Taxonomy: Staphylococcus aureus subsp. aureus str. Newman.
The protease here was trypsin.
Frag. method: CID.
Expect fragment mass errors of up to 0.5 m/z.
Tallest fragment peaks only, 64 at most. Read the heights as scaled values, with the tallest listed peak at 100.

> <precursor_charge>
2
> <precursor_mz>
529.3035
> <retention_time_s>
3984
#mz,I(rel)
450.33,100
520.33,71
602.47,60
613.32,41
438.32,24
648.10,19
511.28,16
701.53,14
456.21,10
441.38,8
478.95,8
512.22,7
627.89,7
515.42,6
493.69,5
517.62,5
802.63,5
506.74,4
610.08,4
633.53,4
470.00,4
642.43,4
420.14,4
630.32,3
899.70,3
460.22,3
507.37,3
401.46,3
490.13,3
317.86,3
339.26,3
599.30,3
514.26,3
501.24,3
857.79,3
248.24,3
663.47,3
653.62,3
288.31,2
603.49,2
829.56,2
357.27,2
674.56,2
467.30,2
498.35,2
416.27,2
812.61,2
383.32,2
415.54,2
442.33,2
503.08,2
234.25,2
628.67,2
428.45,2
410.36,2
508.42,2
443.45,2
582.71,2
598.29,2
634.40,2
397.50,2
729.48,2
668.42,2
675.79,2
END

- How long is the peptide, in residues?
  Length: 10 residues.

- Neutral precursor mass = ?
  The neutral mass is 1056.592 Da, from (m/z − 1.00728) × 2.

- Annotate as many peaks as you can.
  288.31: y2 +LR, 401.46: y3 +L, 515.42: y4 +N, 602.47: y5 +S, 701.53: y6 +V, 802.63: y7 +T, 899.70: y8 +P, 450.33: y8²⁺, 357.27: b4, 456.21: b5 +V, 383.32: y3-H2O, 498.35: y4-NH3, 441.38: y8-H2O²⁺, 339.26: b4-H2O, 438.32: b5-H2O, 520.33: precursor-H2O²⁺, 603.49: y5 13C

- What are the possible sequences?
  TGPTVSNLLR (prob. 99%)

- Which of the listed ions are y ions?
  y2, y3, y4, y5, y6, y7 and y8.

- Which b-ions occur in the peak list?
  b4 and b5.

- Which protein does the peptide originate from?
  MarR family regulatory protein (NWMN_0326, A0A0H3K662), residues 60 to 69.

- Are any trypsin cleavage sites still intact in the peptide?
  None present.